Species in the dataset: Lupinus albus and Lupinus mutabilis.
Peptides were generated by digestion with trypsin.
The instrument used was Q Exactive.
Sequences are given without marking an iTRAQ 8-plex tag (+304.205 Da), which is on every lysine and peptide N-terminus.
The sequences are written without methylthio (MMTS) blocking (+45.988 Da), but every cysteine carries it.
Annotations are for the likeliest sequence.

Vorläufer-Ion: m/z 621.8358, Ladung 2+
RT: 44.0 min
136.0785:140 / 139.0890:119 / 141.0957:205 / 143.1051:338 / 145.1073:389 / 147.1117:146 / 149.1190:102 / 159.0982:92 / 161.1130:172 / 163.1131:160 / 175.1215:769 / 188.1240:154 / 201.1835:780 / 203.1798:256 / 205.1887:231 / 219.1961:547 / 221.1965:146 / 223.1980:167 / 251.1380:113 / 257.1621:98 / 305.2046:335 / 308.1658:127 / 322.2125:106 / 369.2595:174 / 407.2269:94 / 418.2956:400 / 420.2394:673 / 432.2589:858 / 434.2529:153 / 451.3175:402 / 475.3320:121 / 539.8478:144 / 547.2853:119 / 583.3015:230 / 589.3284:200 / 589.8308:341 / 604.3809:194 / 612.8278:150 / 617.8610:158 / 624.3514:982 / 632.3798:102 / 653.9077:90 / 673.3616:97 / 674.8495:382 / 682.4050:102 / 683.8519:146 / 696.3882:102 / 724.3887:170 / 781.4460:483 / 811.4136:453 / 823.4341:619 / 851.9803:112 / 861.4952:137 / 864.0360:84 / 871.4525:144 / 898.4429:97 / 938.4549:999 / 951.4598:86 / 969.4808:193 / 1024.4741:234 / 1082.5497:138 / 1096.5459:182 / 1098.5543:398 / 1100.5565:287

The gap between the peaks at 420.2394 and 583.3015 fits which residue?
The gap amounts to 163.0621; the matching residue is tyrosine (Y) at residue mass 163.0633.

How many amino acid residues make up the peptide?
Length: 8 residues.

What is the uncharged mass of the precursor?
1241.657 Da, obtained as 2 × (m/z − 1.00728).

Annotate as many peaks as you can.
175.12 = y1 +R | 432.26 = y4 +SAV | 547.29 = y5 +D | 823.43 = y7 +YI | 420.24 = b1 +D | 583.30 = b2 +Y | 696.39 = b3 +I | 811.41 = b4 +D | 898.44 = b5 +S | 969.48 = b6 +A | 257.16 = y2-NH3 | 951.46 = b6-H2O | 612.83 = p-H2O^2 | 136.08 = Imm-Y

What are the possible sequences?
DYIDSAVR
Chance of being right: 0.99
Could also be: -

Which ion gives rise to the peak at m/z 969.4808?
It is b6 at m/z 969.4808: the first 6 residues (DYIDSA), charge 1+.

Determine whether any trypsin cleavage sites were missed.
There are none.

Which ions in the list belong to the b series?
b1, b2, b3, b4, b5 and b6.